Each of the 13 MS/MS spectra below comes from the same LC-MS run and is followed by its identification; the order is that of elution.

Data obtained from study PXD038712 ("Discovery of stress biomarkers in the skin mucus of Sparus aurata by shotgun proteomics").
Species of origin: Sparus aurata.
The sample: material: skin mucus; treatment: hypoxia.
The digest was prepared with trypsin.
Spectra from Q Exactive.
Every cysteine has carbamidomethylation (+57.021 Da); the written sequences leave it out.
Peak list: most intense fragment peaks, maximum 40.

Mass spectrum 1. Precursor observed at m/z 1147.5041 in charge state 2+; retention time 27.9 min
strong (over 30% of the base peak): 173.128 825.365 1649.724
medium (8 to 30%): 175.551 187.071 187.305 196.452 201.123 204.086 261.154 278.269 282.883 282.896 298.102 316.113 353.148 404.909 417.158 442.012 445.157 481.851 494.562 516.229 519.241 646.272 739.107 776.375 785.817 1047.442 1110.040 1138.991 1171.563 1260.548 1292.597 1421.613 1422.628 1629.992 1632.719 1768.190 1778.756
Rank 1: TVEGEEPMETDQTAKEEENK
Confidence: 0.90
Monoisotopic mass: 2292.9904 Da | Mass error: +1.4 ppm | Protein match: Heat shock protein 4a (HSPA4, A0A671TS23) | Order not shown by the fragments: T1-V2, E3-E5, P7-M8, T10-A14, K15-E16, N19-K20
Fragment assignments:
a2: 173.128
EG internal: 187.071
b2: 201.123
y2: 261.154
EGE-H2O internal: 298.102
EGE internal: 316.113
EGEE internal: 445.157
b5: 516.229
y4: 519.241
y6: 776.375
y14 2+: 825.365
y18 2+: 1047.442
prec-NH3 2+: 1138.991
y11: 1292.597
y12: 1421.613
y12 iso1: 1422.628
y14-NH3: 1632.719
y14: 1649.724
y15: 1778.756

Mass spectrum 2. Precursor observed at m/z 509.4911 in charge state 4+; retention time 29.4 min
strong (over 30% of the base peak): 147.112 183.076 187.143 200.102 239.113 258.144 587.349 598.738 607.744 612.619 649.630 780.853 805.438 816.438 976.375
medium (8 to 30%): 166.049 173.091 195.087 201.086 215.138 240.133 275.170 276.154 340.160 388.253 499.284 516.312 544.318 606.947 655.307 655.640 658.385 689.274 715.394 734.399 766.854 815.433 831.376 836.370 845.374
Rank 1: THTAEECRNDYAAQLQK
Confidence: 0.90
Monoisotopic mass: 2033.9225 Da | Mass error: +6.3 ppm | Protein match: Thyroid hormone receptor interactor 10 (TRIP10, A0A671TZK2) | Order not shown by the fragments: T1-H2, A4-D10
Fragment assignments:
y1: 147.112
b2: 239.113
y2-NH3: 258.144
y2: 275.170
b3: 340.160
y3: 388.253
y4-NH3: 499.284
y4: 516.312
y5: 587.349
b10-H2O 2+: 598.738
b10 2+: 607.744
y6: 658.385
b11 2+: 689.274

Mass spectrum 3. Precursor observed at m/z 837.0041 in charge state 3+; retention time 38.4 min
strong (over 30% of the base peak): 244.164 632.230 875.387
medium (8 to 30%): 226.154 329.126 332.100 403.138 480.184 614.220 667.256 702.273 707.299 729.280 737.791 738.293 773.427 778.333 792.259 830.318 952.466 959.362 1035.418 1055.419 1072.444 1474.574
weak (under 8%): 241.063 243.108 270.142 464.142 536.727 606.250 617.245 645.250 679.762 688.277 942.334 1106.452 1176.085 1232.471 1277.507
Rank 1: CPANSHYELCGNACPATCSDPK
Confidence: 0.99
Monoisotopic mass: 2507.9927 Da | Mass error: -0.9 ppm | Protein match: Fc gamma binding protein (FCGBP, A0A671TVG4) | Order not shown by the fragments: C1-A3, N4-H6, C18-D20, P21-K22
Fragment assignments:
y2-H2O: 226.154
GNA internal: 243.108
y2: 244.164
PAT internal: 270.142
b3: 329.126
CGN internal: 332.100
CGNA internal: 403.138
TCSD internal: 464.142
b8 2+: 480.184
b9 2+: 536.727
y5: 606.250
PATCSD internal: 632.230
b11 2+: 645.250
b6: 667.256
b12 2+: 702.273
y6: 707.299
b13-NH3 2+: 729.280
b13 2+: 737.791
b13 2+ iso1: 738.293
y7: 778.333
b7: 830.318
y8: 875.387
b8-NH3: 942.334
b8: 959.362
y9: 1035.418
b9-NH3: 1055.419
b9: 1072.444
y10: 1106.452
b10: 1232.471
y12: 1277.507
b13: 1474.574

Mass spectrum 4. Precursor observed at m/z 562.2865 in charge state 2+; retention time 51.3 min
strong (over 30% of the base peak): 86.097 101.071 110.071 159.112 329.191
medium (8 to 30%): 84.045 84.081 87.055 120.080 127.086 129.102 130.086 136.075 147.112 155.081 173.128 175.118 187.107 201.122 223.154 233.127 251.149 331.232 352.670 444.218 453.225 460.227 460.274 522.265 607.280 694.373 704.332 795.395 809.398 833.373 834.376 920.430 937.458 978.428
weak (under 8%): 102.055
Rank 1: SVQDAYEAIK
Confidence: 0.99
Monoisotopic mass: 1122.5557 Da | Mass error: +2.4 ppm | Protein match: Methylthioribose-1-phosphate isomerase (MRI1, A0A671TKU8) | Order not shown by the fragments: S1-V2, A5-Y6, A8-I9
Fragment assignments:
E-H2O immonium: 84.045
K-NH3 immonium: 84.081
L/I immonium: 86.097
Q immonium: 101.071
E immonium: 102.055
y1-H2O: 129.102
y1-NH3: 130.086
Y immonium: 136.075
y1: 147.112
a2: 159.112
b2: 187.107
y3: 331.232
y8-H2O 2+: 460.227
y4: 460.274
y6: 694.373
y7: 809.398
y8-NH3: 920.430
y8: 937.458

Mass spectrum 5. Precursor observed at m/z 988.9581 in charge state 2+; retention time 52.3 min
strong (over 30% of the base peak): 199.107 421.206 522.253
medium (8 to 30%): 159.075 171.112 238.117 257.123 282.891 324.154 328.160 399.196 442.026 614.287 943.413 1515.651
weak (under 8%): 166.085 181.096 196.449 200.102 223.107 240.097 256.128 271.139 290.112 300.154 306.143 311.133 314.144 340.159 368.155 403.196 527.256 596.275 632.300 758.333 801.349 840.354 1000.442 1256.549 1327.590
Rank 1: AAQQGASSGGQGQQAQTPTGF
Confidence: 0.99
Monoisotopic mass: 1975.8984 Da | Mass error: +1.6 ppm | Protein match: Casein kinase I isoform alpha (CSNK1A1, A0A671VMJ9) | Order not shown by the fragments: A1-Q3, G5-A6, S8-G9, G10-Q11
Fragment assignments:
AS internal: 159.075
y1: 166.085
TP-CO internal: 171.112
TP-H2O internal: 181.096
TP internal: 199.107
AQ internal: 200.102
y2: 223.107
PTG-H2O internal: 238.117
PTG internal: 256.128
QQ internal: 257.123
b3: 271.139
TPT internal: 300.154
y3-H2O: 306.143
QQG internal: 314.144
y3: 324.154
AQQ internal: 328.160
b4: 399.196
y4-H2O: 403.196
y4: 421.206
y5: 522.253
b6: 527.256
b7-H2O: 596.275
b7: 614.287
y6-H2O: 632.300
b9: 758.333
b11: 943.413
b12: 1000.442
b14: 1256.549
b15: 1327.590

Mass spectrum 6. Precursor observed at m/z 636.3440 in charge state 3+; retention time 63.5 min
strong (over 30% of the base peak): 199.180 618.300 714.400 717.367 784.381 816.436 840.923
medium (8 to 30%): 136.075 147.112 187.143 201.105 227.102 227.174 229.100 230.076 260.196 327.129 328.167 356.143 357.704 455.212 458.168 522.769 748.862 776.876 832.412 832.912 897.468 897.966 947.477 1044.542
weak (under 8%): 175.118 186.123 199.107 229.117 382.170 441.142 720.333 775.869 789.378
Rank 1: LILAANRDEFYNRPSK
Confidence: 0.90
Monoisotopic mass: 1906.0061 Da | Mass error: +2.1 ppm | Protein match: Transport and golgi organization 2 homolog (Drosophila) (TANGO2, A0A671YMG7) | Order not shown by the fragments: A5-S15
Fragment assignments:
Y immonium: 136.075
y1: 147.112
a2: 199.180
b2: 227.174
y12 2+: 748.862
y13-NH3 2+: 775.869
y13 2+: 784.381
y14-NH3 2+: 832.412
y14-NH3 2+ iso1: 832.912
y14 2+: 840.923
y15 2+: 897.468
y15 2+ iso1: 897.966
Apparently also in the isolation window: DNPMVVPVCSR/2 at m/z 637.31, with y1 175.118, b2 230.076, b3 327.129, b4 458.168, y5 618.300, y6 717.367, y7 816.436, y8 947.477

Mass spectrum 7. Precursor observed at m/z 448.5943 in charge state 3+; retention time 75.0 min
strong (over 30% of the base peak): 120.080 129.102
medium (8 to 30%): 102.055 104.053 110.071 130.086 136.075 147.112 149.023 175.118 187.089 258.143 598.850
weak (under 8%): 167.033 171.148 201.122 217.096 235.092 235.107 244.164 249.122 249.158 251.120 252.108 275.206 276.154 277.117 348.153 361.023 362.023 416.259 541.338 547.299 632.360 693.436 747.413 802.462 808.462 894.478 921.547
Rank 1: FDNLRPLVIEK
Confidence: 0.90
Monoisotopic mass: 1342.7609 Da | Mass error: +0.1 ppm | Protein match: Coatomer subunit beta (COPB1, A0A671UWT9) | Order not shown by the fragments: N3-I9
Fragment assignments:
E immonium: 102.055
F immonium: 120.080
y1-H2O: 129.102
y1-NH3: 130.086
y1: 147.112
a2: 235.107
y2-H2O: 258.143
y2: 276.154
y9 2+: 541.338
y10 2+: 598.850

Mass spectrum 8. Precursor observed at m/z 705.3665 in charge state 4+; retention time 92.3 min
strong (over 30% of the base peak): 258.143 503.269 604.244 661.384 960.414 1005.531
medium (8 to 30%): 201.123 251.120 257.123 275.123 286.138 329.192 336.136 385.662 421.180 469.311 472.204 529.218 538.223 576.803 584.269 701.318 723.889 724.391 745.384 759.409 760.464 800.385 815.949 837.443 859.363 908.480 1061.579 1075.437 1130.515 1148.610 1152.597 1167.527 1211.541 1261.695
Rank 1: HHAEEPSATDLLAGQLSSDVVPTSTKK
Confidence: 0.90
Monoisotopic mass: 2817.4145 Da | Mass error: +7.9 ppm | Protein match: Calpastatin (cast, A0A671UB59) | Order not shown by the fragments: A3-E5, P6-A8, G14-Q15, S18-V21, P22-K27
Fragment assignments:
LS internal: 201.123
AGQ internal: 257.123
b2: 275.123
PTS internal: 286.138
b7-H2O 2+: 385.662
b8-H2O 2+: 421.180
PSATD internal: 472.204
b10-H2O 2+: 529.218
b10 2+: 538.223
b5: 604.244
y6: 661.384
y14 2+: 723.889
y14 2+ iso1: 724.391
y15 2+: 759.409
y16 2+: 815.949
b8: 859.363
b9: 960.414
y10: 1061.579
b10: 1075.437
y11: 1148.610
y12: 1261.695

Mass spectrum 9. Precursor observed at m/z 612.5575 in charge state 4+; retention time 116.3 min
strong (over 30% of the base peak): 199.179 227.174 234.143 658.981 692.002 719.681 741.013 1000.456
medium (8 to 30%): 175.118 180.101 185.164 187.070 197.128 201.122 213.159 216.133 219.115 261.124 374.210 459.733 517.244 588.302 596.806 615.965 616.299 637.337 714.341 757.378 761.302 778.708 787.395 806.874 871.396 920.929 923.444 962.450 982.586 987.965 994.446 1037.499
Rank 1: LLM(+15.99)VEGELERVEDRAEQAESK
Confidence: 0.90
Monoisotopic mass: 2446.2010 Da | Mass error: -0.0 ppm | Protein match: Tropomyosin alpha-3 chain-like (LOC115581997, A0A671UX99) | Order not shown by the fragments: G6-E12, R14-E19, S20-K21
Fragment assignments:
EG internal: 187.070
a2: 199.179
y2-H2O: 216.133
b2: 227.174
y2: 234.143
LM(+15.99) internal: 261.124
b3: 374.210
y8 2+: 459.733
y9 2+: 517.244
y16 3+: 615.965
y16 3+ iso1: 616.299
y17 3+: 658.981
y18 3+: 692.002
y19 3+: 741.013
y20 3+: 778.708
y16 2+: 923.444
y17 2+: 987.965
y18 2+: 1037.499

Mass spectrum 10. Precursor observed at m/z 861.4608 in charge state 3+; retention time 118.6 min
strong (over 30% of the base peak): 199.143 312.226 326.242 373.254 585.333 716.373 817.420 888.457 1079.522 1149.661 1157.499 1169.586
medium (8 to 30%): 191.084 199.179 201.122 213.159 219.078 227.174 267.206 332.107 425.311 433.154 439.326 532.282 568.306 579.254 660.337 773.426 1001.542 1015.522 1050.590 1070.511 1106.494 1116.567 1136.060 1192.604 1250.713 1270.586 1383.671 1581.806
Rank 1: VVILPDRQEVTSEDLATMPDVVR
Confidence: 0.90
Monoisotopic mass: 2581.3422 Da | Mass error: +7.1 ppm | Protein match: Ubiquitin carboxyl-terminal hydrolase (USP5, A0A671YHY2) | Order not shown by the fragments: P5-E9, S12-E13, P19-D20, V21-R23
Fragment assignments:
b2: 199.143
IL-CO internal: 199.179
VT internal: 201.122
VI internal: 213.159
IL internal: 227.174
b3: 312.226
VIL internal: 326.242
SED internal: 332.107
y3: 373.254
b4: 425.311
TSED internal: 433.154
y5-NH3: 568.306
y5: 585.333
y6: 716.373
y7: 817.420
y8: 888.457
y9: 1001.542
b9: 1050.590
y19-H2O 2+: 1070.511
y19 2+: 1079.522
y10: 1116.567
y20 2+: 1136.060
b10: 1149.661
y21 2+: 1192.604
b11: 1250.713
b14: 1581.806

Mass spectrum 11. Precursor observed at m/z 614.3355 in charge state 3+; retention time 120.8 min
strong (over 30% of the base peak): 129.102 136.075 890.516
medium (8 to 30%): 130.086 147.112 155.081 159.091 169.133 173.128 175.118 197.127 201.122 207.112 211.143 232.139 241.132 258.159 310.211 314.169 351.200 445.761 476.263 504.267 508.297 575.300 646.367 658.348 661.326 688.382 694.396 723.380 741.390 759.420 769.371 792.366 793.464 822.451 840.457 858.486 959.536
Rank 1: RLCGQPGLTVALAELDK
Confidence: 0.99
Monoisotopic mass: 1839.9877 Da | Mass error: -1.6 ppm | Protein match: Bifunctional glutamate/proline--tRNA ligase (EPRS1, A0A671YUF6) | Order not shown by the fragments: R1-G7, E14-D16
Fragment assignments:
y1-H2O: 129.102
y1-NH3: 130.086
y1: 147.112
LAE internal: 314.169
y4: 504.267
y5: 575.300
y6: 688.382
y7: 759.420
b7: 769.371
y8: 858.486
y9: 959.536

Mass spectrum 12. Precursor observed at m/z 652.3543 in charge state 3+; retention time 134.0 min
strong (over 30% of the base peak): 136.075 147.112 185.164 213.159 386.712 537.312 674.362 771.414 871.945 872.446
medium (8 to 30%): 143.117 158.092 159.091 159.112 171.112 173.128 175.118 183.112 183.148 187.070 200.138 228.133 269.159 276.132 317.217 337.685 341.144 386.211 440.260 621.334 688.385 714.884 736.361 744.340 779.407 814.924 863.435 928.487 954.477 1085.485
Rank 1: VLNAEVERLQDELEGLK
Confidence: 0.99
Monoisotopic mass: 1954.0371 Da | Mass error: +2.0 ppm | Protein match: Golgin B1 (golgb1, A0A671VXN4) | Order not shown by the fragments: V6-D11, E12-E14, G15-L16
Fragment assignments:
y1: 147.112
y3 2+: 159.112
a2: 185.164
b2: 213.159
y3: 317.217
y6: 688.385
y12 2+: 714.884
y13 2+: 779.407
y14 2+: 814.924
y15-NH3 2+: 863.435
y15 2+: 871.945
y15 2+ iso1: 872.446
y16 2+: 928.487

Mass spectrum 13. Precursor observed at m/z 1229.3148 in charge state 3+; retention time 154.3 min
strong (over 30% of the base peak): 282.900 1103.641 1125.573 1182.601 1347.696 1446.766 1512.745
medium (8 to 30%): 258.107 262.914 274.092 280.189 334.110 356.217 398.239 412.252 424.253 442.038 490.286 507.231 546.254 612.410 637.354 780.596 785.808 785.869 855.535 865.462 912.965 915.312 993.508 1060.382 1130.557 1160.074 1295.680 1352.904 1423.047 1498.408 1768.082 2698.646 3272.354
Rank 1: KLTGLVAATFTPFTAEGELNLSEIGPYIDFLTEK
Confidence: 0.90
Monoisotopic mass: 3684.9178 Da | Mass error: +1.3 ppm | Protein match: N-acetylneuraminate lyase (npl, A0A671X4G8) | Order not shown by the fragments: K1-V6, A7-T9, F10-T11, P12-E23, P26-Y27, I28-D29, L31-K34
Fragment assignments:
AEG internal: 258.107
y4: 490.286
PFTAE internal: 546.254
b6: 612.410
y5: 637.354
b9: 855.535
y7: 865.462
b11: 1103.641
y9: 1125.573
y10: 1182.601
y11: 1295.680